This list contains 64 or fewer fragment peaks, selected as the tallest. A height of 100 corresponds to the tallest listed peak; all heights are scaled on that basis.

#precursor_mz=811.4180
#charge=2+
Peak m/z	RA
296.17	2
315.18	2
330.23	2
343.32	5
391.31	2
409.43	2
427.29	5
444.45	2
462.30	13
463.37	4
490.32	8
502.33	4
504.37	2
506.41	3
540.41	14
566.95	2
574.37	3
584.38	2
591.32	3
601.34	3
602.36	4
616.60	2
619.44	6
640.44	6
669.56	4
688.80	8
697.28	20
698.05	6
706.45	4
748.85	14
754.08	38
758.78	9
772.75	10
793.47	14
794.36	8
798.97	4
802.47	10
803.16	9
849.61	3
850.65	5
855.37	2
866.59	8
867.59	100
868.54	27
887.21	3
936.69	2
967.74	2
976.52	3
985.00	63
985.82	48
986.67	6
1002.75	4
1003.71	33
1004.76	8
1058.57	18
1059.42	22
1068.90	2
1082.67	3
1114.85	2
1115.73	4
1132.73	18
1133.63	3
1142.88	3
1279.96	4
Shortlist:
1) DLNFEK(+8.01)PTEIQNR(+10.01), probability 99%
Elemental formula: C57[13C]12H110N14[15N]6O24; Theoretical neutral mass: 1620.8227 Da; Precursor error: -0.7 ppm; Intensity explained: 52%; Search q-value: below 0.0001; From protein: DEAD-box ATP-dependent RNA helicase CshB (cshB, A0A0H3KGR0); Residues: 21-33; Taxon: Staphylococcus aureus; Stretches of unproven order: P7-T8, Q11-R13
Peaks accounted for: a3 315.18 | b3 343.32 | y3 427.29 | a4 462.30 | b4 490.32 | y4 540.41 | y9++ 566.95 | a5 591.32 | b5-H2O 601.34 | b5-NH3 602.36 | b5 619.44 | y10++ 640.44 | y5 669.56 | y11++ 697.28 | y12++ 754.08 | p-H2O++ 802.47 | y7-H2O 849.61 | y7 867.59 | y7 isotope 868.54 | y8 1003.71 | y8 isotope 1004.76 | b9 1082.67 | y9-NH3 1115.73 | y9 1132.73 | y9 isotope 1133.63

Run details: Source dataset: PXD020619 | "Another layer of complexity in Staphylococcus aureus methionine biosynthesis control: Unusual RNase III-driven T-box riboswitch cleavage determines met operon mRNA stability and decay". Organism: Staphylococcus aureus subsp. aureus str. Newman. Conditions of this sample: strain: Newman; material: cells; medium: chemically defined medium without methionine; treatment: methionine addition after methionine deprivation; dose: 10 mM methionine. Protease used: trypsin. Low-resolution MS/MS; allow 0.5 m/z on fragment masses.